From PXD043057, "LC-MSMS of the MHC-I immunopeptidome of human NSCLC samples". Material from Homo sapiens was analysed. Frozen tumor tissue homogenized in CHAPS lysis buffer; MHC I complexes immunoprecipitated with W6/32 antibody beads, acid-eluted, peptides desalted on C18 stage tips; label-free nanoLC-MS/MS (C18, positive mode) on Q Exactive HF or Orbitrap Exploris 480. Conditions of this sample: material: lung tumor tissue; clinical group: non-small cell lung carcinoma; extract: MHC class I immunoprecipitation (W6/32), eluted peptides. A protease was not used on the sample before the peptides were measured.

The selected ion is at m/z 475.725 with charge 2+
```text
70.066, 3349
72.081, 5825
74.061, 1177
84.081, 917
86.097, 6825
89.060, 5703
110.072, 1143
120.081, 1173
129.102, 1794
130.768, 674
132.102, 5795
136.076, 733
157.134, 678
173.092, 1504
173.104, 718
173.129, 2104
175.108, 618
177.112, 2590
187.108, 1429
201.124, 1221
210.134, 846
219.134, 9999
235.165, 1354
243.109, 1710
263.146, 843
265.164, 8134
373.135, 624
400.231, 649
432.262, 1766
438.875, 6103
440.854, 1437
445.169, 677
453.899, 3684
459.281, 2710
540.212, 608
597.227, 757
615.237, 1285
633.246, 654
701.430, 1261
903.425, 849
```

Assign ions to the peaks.
- y1 +L, 132.102
- y2 +S, 219.134
- b2 +NQ, 243.109
- b4 +SD, 445.169
- b6 +TS, 633.246
- y2-H2O, 201.124
- b6-H2O, 615.237
- imm. V, 72.081
- imm. T, 74.061
- imm. L/I, 86.097

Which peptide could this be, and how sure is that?
  NQSDTSVSL	0.99

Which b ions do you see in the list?
b2, b4 and b6.